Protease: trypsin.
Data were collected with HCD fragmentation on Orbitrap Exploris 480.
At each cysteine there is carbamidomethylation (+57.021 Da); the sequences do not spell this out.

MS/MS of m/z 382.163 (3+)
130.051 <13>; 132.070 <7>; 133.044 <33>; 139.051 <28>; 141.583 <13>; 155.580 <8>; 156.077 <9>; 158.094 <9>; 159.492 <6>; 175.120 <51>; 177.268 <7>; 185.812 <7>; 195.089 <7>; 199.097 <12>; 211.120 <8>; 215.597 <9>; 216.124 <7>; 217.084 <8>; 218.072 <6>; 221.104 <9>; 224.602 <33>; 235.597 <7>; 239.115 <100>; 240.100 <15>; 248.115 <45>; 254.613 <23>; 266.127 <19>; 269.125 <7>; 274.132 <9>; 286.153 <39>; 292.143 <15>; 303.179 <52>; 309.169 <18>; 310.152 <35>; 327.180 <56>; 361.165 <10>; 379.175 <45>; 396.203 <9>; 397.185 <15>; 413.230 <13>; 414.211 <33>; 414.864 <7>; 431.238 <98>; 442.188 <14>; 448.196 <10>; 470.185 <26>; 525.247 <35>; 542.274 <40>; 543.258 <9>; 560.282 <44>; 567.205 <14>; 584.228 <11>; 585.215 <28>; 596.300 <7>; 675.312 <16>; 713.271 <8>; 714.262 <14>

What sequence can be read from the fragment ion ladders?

Taking the precursor at m/z 382.163 with its charge of 3+, we get a neutral mass of 1143.467 Da.

The y-ion series, read from the C-terminus, with a start of 19.018 (water plus a proton):
y1 175.120: +156.102 = R
y2 303.179: +128.059 = Q
y3 431.238: +128.059 = Q
y4 560.282: +129.044 = E
y5 675.312: +115.030 = possibly D
The last y ion falls 469.16 short of MH+, which corresponds to a gap, not read here

b series (read from the N-terminus; start 1.007, a proton):
b2 239.115: +238.108 = a gap that may be H + T (this step gives no order)
b3 310.152: +71.037 = A
b4 470.185: +160.033 = C(+57.02)
b5 585.215: +115.030 = possibly D
b6 714.262: +129.047 = E
Gap between the last b ion and the whole peptide (MH+, less water): 412.20 = a gap, not read here

So far the sequence reads (238.108 Da)AC(115.030 Da)EQQR, with masses in place of the unread parts.

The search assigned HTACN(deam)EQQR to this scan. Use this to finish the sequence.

The gap of 238.108 is HT, calculated 238.107.
The gap of 115.030 is N(deam), calculated 115.027.
Calculated mass 1143.473 Da; observed 1143.467 Da.

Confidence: near certain, 99%
Fragment assignments: 133.04 imm. C(cam); 155.58 b3 2+; 158.09 y1-NH3; 175.12 y1; 211.12 a2; 216.12 y3 2+; 221.10 b2-H2O; 235.60 b4 2+; 239.12 b2; 286.15 y2-NH3; 292.14 b3-H2O; 303.18 y2; 310.15 b3; 413.23 y3-H2O; 414.21 y3-NH3; 431.24 y3; 442.19 a4; 470.19 b4; 542.27 y4-H2O; 543.26 y4-NH3; 560.28 y4; 567.21 b5-H2O; 585.22 b5; 675.31 y5; 714.26 b6